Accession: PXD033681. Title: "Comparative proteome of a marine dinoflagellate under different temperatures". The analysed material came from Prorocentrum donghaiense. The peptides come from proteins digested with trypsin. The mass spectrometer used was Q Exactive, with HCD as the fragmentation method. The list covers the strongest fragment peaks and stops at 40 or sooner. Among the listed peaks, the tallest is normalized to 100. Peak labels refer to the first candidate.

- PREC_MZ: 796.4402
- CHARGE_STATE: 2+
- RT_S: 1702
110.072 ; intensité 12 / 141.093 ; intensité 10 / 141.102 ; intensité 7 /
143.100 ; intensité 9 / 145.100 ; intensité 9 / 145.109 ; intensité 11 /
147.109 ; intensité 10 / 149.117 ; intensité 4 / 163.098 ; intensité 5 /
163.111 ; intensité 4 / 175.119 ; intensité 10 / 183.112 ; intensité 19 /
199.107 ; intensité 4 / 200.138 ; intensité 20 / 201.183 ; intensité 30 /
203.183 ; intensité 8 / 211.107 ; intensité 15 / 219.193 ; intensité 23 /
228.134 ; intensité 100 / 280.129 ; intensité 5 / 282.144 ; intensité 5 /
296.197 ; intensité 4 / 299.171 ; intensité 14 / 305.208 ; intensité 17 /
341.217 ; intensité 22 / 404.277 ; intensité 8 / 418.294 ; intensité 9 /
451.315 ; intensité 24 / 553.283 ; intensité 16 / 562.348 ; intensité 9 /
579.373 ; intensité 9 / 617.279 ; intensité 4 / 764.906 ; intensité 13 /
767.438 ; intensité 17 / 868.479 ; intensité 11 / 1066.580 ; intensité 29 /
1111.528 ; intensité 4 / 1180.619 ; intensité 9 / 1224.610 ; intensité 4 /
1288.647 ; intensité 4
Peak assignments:
b2: 228.134
y7: 1066.580
y1: 451.315
b3: 341.217
a2: 200.138
whole tag: 305.208
y4: 767.438
b2-NH3: 211.107
int. NIA: 299.171
y5: 868.479
y8: 1180.619
y2-NH3: 562.348
y2: 579.373
int. PT: 199.107
Best hit: LNIANPTTGMQK(itraq8)
Chance of being right: 99%
Runners-up: -
Calculated mass: 1590.8706 Da; Precursor error: -3.0 ppm; Bond coverage: 8 of 11; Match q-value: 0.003; Measured neutral mass: 1590.866 Da